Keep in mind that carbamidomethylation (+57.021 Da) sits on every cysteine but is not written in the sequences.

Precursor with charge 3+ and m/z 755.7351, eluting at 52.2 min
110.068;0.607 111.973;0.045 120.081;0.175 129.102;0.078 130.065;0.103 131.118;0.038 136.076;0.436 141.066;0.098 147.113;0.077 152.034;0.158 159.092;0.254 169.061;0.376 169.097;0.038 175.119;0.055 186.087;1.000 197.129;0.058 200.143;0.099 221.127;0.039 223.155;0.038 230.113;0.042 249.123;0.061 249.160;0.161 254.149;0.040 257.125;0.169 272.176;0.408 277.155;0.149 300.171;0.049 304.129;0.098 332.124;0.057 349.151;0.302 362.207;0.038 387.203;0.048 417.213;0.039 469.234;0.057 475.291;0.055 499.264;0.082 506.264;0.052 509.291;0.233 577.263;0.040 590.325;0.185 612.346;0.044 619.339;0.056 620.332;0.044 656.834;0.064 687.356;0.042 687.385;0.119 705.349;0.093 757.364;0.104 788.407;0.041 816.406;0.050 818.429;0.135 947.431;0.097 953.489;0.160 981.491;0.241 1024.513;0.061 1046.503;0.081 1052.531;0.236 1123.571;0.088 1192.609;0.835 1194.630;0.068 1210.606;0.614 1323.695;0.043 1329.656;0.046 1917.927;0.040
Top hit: GQYLITFIHPAAPVNHEMVK
ID confidence: 90%
Other possibilities: none
Modified residues: none
Chemical formula: C105H161N27O27S
Error: +2.6 ppm
Intensity explained: 42%
Protein match: proton-translocating NAD(P)(+) transhydrogenase (TPE_1738, S5ZNP3)
Marked peaks: imm(F) (120.081); y1-H2O (129.102); imm(Y) (136.076); y1 (147.113); b2-NH3 (169.061); b2 (186.087); b3-NH3 (332.124); b3 (349.151); int(ITF) (362.207); int(LITF) (475.291); int(TFIH) (499.264); y4 (506.264); y12-NH3++ (656.834); y6 (757.364); y8 (953.489); y9 (1024.513); y11 (1192.609); y12 (1329.656)
Probably co-isolated: WLSAAYIDASTGVR (2+, m/z 755.39): y1 (175.119); b2 (300.171); b3 (387.203); y6 (590.325); y7 (705.349); y10 (1052.531); y11 (1123.571); y12 (1210.606); y13 (1323.695)

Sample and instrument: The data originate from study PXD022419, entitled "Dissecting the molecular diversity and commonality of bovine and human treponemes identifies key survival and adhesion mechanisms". Digested with trypsin. The mass spectrometer was Q Exactive.